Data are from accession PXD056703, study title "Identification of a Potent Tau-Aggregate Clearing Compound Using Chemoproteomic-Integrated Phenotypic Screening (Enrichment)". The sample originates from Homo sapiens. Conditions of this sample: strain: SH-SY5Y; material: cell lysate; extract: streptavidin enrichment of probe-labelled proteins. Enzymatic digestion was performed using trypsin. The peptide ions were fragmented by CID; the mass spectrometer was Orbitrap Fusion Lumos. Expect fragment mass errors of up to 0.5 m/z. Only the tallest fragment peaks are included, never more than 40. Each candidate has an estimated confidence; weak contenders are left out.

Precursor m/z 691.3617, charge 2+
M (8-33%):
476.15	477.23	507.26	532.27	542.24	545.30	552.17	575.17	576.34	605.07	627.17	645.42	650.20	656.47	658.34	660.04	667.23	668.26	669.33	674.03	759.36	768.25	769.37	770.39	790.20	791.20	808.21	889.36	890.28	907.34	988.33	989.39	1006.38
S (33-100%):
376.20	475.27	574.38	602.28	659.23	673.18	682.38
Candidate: EYSNENAVVK[TMT6plex]
Confidence: high, 99%
Calculated mass: 1380.7088 Da
Precursor mass error: +0.0 ppm
Matched intensity: 48%
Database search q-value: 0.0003
Protein's organism: Homo sapiens
Measured neutral mass: 1380.709 Da
Residues whose order the peaks leave open: E1-Y2, S3-E5
Peak annotations: 376.20 = y(1), 475.27 = y(2), 545.30 = y(8)++, 574.38 = y(3), 605.07 = b(5)-H2O, 645.42 = y(4), 682.38 = p-H2O++, 759.36 = y(5), 790.20 = b(7)-H2O, 808.21 = b(7), 889.36 = b(8)-H2O, 890.28 = b(8)-NH3, 907.34 = b(8), 988.33 = b(9)-H2O, 1006.38 = b(9)